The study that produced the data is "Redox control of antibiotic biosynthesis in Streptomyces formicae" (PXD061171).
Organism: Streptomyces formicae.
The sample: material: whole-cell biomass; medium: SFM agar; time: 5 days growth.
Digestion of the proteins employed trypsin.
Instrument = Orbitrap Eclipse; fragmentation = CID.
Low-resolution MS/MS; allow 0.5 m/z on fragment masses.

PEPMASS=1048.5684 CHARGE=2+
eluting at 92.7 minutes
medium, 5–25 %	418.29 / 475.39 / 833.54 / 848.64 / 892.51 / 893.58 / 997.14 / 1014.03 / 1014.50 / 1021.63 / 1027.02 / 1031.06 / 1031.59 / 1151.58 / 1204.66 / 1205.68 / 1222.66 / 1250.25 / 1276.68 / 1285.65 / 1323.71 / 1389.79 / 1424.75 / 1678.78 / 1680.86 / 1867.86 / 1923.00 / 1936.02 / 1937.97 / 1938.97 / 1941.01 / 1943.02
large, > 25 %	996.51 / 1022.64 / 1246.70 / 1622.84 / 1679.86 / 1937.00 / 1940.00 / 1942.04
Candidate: (tmtpro)-LGPTTTAEEALQYIER
How sure: 90%
Close rivals: none close
Molecular formula: C86[13C]7H151N21[15N]2O31; Calculated mass: 2095.1122 Da; Intensity explained: 27%; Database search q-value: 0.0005; Neutral mass: 2095.122 Da; Order taken from the database: P3-E8, A10-Y13, I14-R16
What each peak is:
- 1679.86: b13
- 418.29: b1
- 1680.86: b13 isotope
- 1678.78: y15
- 892.51: y7
- 1021.63: y8
- 475.39: b2
- 1204.66: b9
- 1205.68: b9 isotope